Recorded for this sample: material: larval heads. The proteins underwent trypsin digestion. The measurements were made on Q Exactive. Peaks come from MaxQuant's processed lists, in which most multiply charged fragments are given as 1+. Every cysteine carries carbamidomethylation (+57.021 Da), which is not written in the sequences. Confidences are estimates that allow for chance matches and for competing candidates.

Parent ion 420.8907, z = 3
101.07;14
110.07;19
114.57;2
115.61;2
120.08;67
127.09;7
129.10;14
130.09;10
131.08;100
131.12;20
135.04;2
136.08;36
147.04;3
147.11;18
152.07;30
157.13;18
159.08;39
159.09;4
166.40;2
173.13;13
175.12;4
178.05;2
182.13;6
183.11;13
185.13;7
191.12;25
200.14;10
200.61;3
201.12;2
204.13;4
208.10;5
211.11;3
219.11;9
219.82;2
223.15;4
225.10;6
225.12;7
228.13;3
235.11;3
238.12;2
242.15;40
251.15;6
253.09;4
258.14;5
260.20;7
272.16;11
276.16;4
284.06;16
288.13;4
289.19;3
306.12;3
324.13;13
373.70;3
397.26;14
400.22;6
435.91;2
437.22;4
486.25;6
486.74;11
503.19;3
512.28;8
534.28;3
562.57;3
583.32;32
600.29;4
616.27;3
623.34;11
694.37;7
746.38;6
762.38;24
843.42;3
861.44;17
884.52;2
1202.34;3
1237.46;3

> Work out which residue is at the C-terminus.
Lysine, written K.

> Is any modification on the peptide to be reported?
No, there is none to report.

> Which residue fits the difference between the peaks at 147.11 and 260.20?
The gap equals 113.09 and corresponds to leucine or isoleucine (L/I), which has a residue mass of 113.08.

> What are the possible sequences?
1. NIATYYGAFIK (probable)

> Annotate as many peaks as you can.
[(120.08, "immonium F"), (136.08, "immonium Y"), (147.11, "y1"), (129.10, "y1-H2O"), (200.14, "a2"), (130.09, "y1-NH3"), (260.20, "y2"), (400.22, "b4"), (204.13, "y3++"), (211.11, "b2-NH3"), (228.13, "b2")]

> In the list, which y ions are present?
y1, y2 and y3.

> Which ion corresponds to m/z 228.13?
For m/z 228.13, the assignment is b2: the first 2 residues (NI), charge 1+.

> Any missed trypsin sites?
Zero.

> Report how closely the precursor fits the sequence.
The error is -3.8 ppm relative to the theoretical m/z of 420.8923.